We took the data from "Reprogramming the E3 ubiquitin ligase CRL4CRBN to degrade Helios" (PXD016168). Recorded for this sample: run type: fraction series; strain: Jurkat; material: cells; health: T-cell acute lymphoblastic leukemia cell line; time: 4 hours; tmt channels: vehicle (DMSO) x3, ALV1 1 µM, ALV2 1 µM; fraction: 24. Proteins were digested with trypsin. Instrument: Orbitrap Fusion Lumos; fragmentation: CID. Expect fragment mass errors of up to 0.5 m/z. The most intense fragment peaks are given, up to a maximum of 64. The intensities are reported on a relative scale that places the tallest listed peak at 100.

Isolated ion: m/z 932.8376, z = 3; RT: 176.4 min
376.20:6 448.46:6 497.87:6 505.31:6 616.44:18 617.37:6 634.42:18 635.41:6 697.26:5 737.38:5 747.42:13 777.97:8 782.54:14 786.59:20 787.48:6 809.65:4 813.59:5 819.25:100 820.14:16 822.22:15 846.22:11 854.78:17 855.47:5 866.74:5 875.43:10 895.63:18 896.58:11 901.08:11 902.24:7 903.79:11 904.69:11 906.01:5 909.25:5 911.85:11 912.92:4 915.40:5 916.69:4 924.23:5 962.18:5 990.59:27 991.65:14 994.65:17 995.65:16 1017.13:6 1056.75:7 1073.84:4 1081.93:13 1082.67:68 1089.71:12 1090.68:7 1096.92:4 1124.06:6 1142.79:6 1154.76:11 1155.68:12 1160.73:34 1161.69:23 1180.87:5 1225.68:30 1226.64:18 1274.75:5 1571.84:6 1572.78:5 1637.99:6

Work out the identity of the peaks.
m/z 376.20: y1
m/z 505.31: y2
m/z 616.44: y3-H2O
m/z 634.42: y3
m/z 635.41: y3 M+1
m/z 747.42: y4
m/z 782.54: b6
m/z 786.59: y12²⁺
m/z 819.25: b14²⁺
m/z 822.22: y13²⁺
m/z 854.78: b15²⁺
m/z 875.43: y5
m/z 895.63: b7
m/z 896.58: b7 M+1
m/z 990.59: y6
m/z 991.65: y6 M+1
m/z 994.65: b8
m/z 1089.71: y7
m/z 1090.68: y7 M+1
m/z 1142.79: y8-H2O
m/z 1154.76: b9
m/z 1160.73: y8
m/z 1161.69: y8 M+1
m/z 1225.68: b10
m/z 1226.64: b10 M+1
m/z 1571.84: y12
m/z 1572.78: y12 M+1

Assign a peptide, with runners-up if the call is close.
- (tmt)-QGNGPVLVC(cam)APSNIAVDQLT(fo)EK(tmt) 90%

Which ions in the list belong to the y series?
y1, y2, y3, y4, y5, y6, y7, y8, y12 and y13.

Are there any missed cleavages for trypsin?
Missed cleavages: none.

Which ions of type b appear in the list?
b6, b7, b8, b9, b10, b14 and b15.

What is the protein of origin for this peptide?
Regulator of nonsense transcripts 1 (UPF1, Q92900), residues 523 to 544.